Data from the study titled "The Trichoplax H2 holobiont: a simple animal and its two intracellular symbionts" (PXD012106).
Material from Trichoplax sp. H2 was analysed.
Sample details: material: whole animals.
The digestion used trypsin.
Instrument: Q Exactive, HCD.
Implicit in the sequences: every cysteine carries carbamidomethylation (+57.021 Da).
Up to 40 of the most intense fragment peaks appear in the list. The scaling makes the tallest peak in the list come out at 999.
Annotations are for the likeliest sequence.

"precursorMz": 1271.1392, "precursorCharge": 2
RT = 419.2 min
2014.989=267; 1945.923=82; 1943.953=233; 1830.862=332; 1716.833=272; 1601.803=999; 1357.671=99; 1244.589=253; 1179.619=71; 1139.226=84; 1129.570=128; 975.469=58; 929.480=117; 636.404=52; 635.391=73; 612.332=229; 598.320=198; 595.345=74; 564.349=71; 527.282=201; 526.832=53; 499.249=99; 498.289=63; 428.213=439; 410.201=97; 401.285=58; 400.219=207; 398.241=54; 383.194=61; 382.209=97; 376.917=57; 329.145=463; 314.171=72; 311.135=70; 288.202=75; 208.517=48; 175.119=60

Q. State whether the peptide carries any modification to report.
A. Modifications to report: none.

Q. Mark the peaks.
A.
m/z 175.12: y1 +R
m/z 288.20: y2 +L
m/z 401.29: y3 +L
m/z 564.35: y4 +Y
m/z 635.39: y5 +A
m/z 929.48: y7 +YM
m/z 1129.57: y9 +AE
m/z 1244.59: y10 +D
m/z 1357.67: y11 +L
m/z 1601.80: y13 +PF
m/z 1716.83: y14 +D
m/z 1830.86: y15 +N
m/z 1943.95: y16 +L
m/z 2014.99: y17 +A
m/z 329.15: b4
m/z 428.21: b5 +V
m/z 527.28: b6 +V
m/z 598.32: b7 +A
m/z 311.14: b4-18
m/z 410.20: b5-18
m/z 400.22: a5
m/z 314.17: internal-VDV
m/z 398.24: internal-VALN

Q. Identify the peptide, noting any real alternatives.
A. GGVDVVALNDPFLDAEYMAYLLR, probability 99%

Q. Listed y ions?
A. y1, y2, y3, y4, y5, y7, y9, y10, y11, y13, y14, y15, y16 and y17.

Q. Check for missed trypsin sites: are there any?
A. Missed sites: 0.

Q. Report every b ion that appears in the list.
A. b4, b5, b6 and b7.

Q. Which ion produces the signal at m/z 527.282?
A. m/z 527.282 represents b6, namely the first 6 residues (GGVDVV), charge 1+.